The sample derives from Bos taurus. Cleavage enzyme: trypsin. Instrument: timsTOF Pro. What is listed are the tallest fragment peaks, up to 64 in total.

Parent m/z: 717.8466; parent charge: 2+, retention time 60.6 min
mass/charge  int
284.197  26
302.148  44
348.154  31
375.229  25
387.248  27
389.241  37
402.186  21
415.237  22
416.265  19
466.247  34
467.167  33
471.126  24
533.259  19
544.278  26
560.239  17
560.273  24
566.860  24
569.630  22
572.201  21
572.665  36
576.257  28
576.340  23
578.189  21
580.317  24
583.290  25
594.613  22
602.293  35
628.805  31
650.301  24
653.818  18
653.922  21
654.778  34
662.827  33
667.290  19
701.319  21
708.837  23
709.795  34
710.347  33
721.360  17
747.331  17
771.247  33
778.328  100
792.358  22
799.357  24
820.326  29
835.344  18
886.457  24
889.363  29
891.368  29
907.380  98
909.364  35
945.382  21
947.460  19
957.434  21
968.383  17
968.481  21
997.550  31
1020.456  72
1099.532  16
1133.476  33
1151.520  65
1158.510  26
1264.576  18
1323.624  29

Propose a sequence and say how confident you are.
LGIMIEEC[Carbamidomethyl]GGLDK 99%

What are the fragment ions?
  284.20 b3
  375.23 y3
  415.24 b4
  576.26 y10^2
  708.84 p-H2O^2
  778.33 y7
  889.36 y8-H2O
  907.38 y8
  1020.46 y9
  1133.48 y10-H2O
  1151.52 y10
  1264.58 y11

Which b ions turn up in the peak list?
b3 and b4.

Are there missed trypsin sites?
No missed cleavages.

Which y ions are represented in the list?
y3, y7, y8, y9, y10 and y11.

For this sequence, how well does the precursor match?
The m/z should be 717.8520 in theory, so the error is -7.5 ppm.